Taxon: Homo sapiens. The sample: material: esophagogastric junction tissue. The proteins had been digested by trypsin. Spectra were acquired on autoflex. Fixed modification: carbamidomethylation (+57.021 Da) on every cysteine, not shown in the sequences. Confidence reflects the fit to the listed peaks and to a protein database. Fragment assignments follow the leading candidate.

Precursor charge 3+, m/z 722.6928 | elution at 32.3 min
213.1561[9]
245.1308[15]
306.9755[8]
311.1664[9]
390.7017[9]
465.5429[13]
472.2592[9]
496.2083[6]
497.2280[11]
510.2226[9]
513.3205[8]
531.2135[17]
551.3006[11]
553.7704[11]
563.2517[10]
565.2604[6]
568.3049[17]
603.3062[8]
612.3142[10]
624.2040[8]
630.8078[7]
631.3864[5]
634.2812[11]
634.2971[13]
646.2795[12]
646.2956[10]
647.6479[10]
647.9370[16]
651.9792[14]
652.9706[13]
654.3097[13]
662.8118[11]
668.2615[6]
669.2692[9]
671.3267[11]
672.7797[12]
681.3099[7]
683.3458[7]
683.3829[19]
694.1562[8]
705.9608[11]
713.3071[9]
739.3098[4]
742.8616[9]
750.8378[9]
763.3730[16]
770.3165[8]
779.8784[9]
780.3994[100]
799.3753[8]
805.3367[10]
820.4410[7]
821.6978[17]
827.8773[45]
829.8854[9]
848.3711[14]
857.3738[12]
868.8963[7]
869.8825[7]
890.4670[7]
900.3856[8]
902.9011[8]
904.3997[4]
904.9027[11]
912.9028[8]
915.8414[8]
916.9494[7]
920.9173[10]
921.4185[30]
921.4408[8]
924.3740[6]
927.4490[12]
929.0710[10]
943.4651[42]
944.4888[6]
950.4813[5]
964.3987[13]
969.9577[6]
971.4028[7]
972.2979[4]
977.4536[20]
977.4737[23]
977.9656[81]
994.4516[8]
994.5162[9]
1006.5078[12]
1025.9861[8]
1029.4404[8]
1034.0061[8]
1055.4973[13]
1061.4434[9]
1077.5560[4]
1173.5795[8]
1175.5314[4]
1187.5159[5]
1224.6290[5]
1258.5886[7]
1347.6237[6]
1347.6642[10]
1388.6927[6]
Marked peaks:
y7 780.3994
y15++ 827.8773
y8 943.4651
y17++ 977.4737
b6 683.3829
y7-NH3 763.3730
y17+++ 651.9792
int. PDVNHA 634.2971
y5-NH3 551.3006
b11++ 612.3142
y16++ 920.9173
b2 213.1561
y7++ 390.7017
b9 994.5162
y14++ 799.3753
y18++ 1034.0061
b11-H2O++ 603.3062
b8-NH3 890.4670
y6 683.3458
b7 820.4410
b10-H2O 1077.5560
Rank 1: VIIWGNHSSTQYPDVNHAK (0.99)
Chemical formula: C97H144N28O29 | Share of listed intensity explained: 32% | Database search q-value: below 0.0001 | Organism: Homo sapiens | Stretches of unproven order: T10-Q11, D14-K19